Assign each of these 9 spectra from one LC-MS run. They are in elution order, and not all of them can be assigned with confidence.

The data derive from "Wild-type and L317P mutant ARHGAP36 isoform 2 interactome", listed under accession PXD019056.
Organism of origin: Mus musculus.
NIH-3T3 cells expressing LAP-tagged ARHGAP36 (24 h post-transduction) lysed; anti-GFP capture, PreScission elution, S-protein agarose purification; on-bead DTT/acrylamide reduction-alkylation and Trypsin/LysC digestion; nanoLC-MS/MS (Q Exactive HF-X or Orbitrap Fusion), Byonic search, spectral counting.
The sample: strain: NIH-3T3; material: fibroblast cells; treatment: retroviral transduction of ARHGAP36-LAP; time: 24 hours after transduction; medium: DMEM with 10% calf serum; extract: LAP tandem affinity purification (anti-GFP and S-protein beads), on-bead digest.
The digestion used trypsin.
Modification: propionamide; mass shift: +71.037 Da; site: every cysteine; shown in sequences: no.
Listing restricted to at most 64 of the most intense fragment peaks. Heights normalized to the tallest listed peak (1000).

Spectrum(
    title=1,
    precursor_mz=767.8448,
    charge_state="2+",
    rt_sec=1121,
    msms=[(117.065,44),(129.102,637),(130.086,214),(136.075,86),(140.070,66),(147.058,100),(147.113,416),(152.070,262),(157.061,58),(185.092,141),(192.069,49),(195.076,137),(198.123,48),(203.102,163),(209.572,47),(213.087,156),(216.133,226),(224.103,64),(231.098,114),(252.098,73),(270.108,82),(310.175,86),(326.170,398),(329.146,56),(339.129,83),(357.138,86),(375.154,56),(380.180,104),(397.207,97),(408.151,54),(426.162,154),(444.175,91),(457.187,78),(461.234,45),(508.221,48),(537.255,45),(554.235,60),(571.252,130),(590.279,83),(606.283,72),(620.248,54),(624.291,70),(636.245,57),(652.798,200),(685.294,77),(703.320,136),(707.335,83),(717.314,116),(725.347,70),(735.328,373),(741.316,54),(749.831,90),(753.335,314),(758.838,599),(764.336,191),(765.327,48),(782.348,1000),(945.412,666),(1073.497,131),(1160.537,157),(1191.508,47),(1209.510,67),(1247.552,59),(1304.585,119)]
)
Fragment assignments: nothing assigned
Hits: unidentified

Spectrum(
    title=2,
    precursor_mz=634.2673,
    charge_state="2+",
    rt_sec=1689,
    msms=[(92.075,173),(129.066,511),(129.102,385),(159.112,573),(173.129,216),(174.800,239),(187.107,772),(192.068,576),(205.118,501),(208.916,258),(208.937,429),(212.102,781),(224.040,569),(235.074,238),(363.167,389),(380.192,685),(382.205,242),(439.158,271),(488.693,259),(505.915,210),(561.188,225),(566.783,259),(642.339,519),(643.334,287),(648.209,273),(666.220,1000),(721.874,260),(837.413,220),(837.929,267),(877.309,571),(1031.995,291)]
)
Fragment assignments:
y2-H2O	187.107
y2	205.118
b2	235.074
internal APNV	382.205
b6-H2O	648.209
b6	666.220
b8	877.309
Hits: {"M[+15.9949]SGECAPNVSVS": 0.85, "another sequence or form": 0.15}
Modifications: oxidation on M1 | Specificity: one end was not made by the enzyme | Order not fixed by the main ion series: M1-S2, G3-A6, P7-N8, V9-S10, V11-S12

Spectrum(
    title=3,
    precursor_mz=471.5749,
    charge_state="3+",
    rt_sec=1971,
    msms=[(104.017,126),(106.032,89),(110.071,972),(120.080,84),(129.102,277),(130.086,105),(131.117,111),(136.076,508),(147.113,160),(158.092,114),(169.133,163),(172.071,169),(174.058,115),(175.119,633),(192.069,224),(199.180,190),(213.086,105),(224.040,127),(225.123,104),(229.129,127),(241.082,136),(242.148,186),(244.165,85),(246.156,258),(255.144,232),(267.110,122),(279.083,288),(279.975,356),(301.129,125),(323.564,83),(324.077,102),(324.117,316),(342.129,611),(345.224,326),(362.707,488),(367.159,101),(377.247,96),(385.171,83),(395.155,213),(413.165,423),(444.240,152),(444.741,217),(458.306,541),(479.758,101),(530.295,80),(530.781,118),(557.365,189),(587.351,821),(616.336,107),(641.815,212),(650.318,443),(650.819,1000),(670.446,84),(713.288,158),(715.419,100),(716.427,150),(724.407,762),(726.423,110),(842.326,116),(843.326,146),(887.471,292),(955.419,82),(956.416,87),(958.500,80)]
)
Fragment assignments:
imm. H	110.071
imm. Y	136.076
y1-NH3	158.092
y1	175.119
internal Q[-17.0265]E-CO	213.086
b2	225.123
y2-NH3	229.129
internal Q[-17.0265]E	241.082
y2	246.156
internal HE	267.110
internal YH	301.129
internal Q[-17.0265]ET-H2O	324.117
internal Q[-17.0265]ET	342.129
y3	345.224
y6++	362.707
internal Q[-17.0265]ETA	413.165
y7++	444.240
y4	458.306
y8++	479.758
y5	587.351
y11++	650.318
y6	724.407
y7	887.471
b8	955.419
b8 isotope	956.416
y8	958.500
Hits: {"LQ[-17.0265]ETAYHELVAR": 0.40, "another sequence or form": 0.60}

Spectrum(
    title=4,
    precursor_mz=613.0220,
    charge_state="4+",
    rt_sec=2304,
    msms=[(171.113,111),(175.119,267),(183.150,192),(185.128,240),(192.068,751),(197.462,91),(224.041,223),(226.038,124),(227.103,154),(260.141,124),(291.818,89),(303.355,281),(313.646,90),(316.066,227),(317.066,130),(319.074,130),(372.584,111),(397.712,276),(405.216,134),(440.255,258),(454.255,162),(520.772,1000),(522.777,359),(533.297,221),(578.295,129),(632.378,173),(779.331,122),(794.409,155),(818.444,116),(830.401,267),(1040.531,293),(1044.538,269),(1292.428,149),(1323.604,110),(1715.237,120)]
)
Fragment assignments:
b2	171.113
y1	175.119
y3	405.216
y8++	522.777
y4	533.297
y9-H2O++	578.295
y5	632.378
y20+++	779.331
y6	818.444
y8	1044.538
Hits: {"IGDMYSHDGNADEPEWVKTER": 0.90}
Modifications: none | Specificity: one end was not made by the enzyme | Order not fixed by the main ion series: D3-E13, P14-E15, T19-E20

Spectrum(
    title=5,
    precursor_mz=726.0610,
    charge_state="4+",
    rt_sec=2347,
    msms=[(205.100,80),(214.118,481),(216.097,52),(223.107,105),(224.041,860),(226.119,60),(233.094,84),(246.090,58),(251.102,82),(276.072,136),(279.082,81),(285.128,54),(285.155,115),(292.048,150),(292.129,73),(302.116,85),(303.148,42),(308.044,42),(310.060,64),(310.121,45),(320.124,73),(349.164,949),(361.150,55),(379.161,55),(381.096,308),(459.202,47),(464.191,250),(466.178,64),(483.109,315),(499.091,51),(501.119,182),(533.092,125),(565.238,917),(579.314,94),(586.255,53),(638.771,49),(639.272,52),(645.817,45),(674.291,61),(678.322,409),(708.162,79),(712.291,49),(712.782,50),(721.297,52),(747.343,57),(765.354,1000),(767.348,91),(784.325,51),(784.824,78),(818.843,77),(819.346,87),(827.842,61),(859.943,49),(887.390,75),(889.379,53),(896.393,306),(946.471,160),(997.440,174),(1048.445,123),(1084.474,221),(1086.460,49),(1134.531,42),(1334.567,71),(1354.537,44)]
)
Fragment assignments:
internal TM-CO	205.100
b2	214.118
internal TN	216.097
internal SY-CO	223.107
internal TM	233.094
internal AC	246.090
internal SY	251.102
b3	285.155
internal YQ	292.129
internal STM-H2O	302.116
internal CK	303.148
internal STM	320.124
y2	349.164
internal YQS-H2O	361.150
internal YQS	379.161
b4	459.202
y3	464.191
y4	565.238
b11++	638.771
b11++ isotope	639.272
y5	678.322
y6-H2O	747.343
y6	765.354
b13++	784.325
b13++ isotope	784.824
b14-H2O++	818.843
b14-H2O++ isotope	819.346
b14++	827.842
y7	896.393
y8	997.440
y9	1084.474
y11	1334.567
Hits: {"NVACKN[+0.9840]GQTNCYQSYSTMSITDCR": 0.80, "NVACKNGQ[+0.9840]TNCYQSYSTMSITDCR": 0.10, "NVACKNGQTN[+0.9840]CYQSYSTMSITDCR": 0.05}

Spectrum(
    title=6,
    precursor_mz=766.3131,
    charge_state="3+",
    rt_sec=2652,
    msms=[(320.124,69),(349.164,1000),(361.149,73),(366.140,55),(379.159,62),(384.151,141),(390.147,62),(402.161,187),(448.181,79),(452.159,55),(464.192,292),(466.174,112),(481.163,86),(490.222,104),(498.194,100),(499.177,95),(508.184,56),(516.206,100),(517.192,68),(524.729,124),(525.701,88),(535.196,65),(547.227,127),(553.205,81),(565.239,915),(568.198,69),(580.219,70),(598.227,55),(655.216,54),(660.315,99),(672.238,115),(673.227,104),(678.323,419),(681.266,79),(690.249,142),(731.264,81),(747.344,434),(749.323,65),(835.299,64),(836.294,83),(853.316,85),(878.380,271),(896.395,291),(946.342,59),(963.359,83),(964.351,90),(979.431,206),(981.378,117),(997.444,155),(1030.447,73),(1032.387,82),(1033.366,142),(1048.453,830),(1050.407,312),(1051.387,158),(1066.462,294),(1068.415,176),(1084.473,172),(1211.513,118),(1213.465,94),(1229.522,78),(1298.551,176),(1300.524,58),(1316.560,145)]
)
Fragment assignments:
y2	349.164
internal YQS-H2O	361.149
b4-H2O	366.140
internal YQS	379.159
b4	384.151
internal TNC	390.147
internal NCY	452.159
y3	464.192
internal CYQ	466.174
b5-NH3	481.163
y8-H2O++	490.222
b5	498.194
y4-H2O	547.227
internal TNCY	553.205
y4	565.239
internal NCYQ	580.219
b6-NH3	655.216
y5-H2O	660.315
b6	672.238
y5	678.323
y6-H2O	747.344
b7	835.299
y7-H2O	878.380
y7	896.395
b8-NH3	946.342
b8	963.359
y8-H2O	979.431
y8	997.444
b9-H2O	1032.387
b9-NH3	1033.366
y9-H2O	1066.462
y9	1084.473
b10	1213.465
y10-H2O	1229.522
y11-H2O	1316.560
Hits: {"N[-17.0265]GQTNCYQSYSTMSITDCR": 0.40, "NGQ[-17.0265]TNCYQSYSTMSITDCR": 0.25, "another sequence or form": 0.35}

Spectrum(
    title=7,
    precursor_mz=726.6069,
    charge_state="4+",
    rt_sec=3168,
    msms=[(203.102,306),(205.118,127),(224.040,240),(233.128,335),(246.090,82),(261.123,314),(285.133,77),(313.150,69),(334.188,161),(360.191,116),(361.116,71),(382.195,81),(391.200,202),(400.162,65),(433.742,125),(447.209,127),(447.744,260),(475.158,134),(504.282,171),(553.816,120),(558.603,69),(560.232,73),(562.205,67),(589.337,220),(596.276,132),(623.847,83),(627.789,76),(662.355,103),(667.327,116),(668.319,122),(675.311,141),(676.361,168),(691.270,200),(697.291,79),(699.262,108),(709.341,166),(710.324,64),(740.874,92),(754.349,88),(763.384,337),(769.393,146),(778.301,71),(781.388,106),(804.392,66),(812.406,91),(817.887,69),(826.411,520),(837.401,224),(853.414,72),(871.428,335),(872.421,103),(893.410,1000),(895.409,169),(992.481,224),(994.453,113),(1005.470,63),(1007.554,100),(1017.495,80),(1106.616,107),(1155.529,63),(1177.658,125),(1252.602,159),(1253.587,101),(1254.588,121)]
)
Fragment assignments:
b2	203.102
y2	205.118
internal PY-CO	233.128
internal AC	246.090
internal PY	261.123
internal HF	285.133
b3-H2O	313.150
internal PVH	334.188
internal PYV	360.191
internal CEG	361.116
b7-H2O++	382.195
b7++	391.200
y8++	447.209
b8++	447.744
internal CEGN	475.158
b9++	504.282
b10++	553.816
y5	560.232
b11++	589.337
y12-NH3++	675.311
b12++	676.361
y6	697.291
b13++	740.874
b7-H2O	763.384
b14++	769.393
b7	781.388
b15-NH3++	817.887
b15++	826.411
y8	893.410
y9	992.481
y18++	1005.470
b9	1007.554
b10	1106.616
y10	1155.529
b11	1177.658
y11	1252.602
Hits: {"TTQANKHIIVACEGNPYVPVHFDASV with a sodium ion in place of a proton (+21.982 Da); the site is not settled": 0.90}

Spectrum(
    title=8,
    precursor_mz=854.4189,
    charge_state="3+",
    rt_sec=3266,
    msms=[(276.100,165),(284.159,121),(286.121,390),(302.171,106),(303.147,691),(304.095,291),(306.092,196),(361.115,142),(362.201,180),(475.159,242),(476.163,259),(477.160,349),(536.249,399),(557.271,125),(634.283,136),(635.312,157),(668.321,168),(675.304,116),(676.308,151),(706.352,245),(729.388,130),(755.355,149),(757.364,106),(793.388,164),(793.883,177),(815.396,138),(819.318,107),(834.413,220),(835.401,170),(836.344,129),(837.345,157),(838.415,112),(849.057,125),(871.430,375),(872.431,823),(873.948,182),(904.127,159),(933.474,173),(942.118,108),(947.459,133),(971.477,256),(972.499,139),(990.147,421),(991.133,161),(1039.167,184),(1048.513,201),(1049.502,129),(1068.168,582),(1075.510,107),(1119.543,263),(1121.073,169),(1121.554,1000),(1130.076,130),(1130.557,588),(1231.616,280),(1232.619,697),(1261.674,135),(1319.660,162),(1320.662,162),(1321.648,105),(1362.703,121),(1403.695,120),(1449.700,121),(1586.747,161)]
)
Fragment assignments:
b2-NH3	286.121
b2	303.147
y3	362.201
y4	536.249
b9++	557.271
y5	635.312
y6	706.352
b13++	757.364
y14++	793.388
y14++ isotope	793.883
y7	834.413
y8	933.474
y9	1048.513
y10	1119.543
y20-H2O++	1121.073
y20-NH3++	1121.554
y20++	1130.076
y11	1232.619
y12	1319.660
y12 isotope	1320.662
Hits: {"CKP[+15.9949]VNTFVHESLADVQAVCSQK": 0.60, "CKPVNTFVH[+15.9949]ESLADVQAVCSQK": 0.05, "another sequence or form": 0.35}

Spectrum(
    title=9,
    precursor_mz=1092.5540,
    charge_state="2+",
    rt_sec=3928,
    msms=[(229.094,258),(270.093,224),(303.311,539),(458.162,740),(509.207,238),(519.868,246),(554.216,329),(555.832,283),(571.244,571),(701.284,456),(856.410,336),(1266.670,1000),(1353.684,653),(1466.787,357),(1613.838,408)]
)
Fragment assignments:
b2	229.094
b4	458.162
b5-NH3	554.216
b5	571.244
b6-NH3	701.284
y8	856.410
y12	1266.670
y13	1353.684
y14	1466.787
y15	1613.838
Hits: {"NNDNIFLSPLSISTAFAMTK": 0.90}
Modifications: none | Specificity: one end was not made by the enzyme | Order not fixed by the main ion series: D3-N4, P9-I12, S13-K20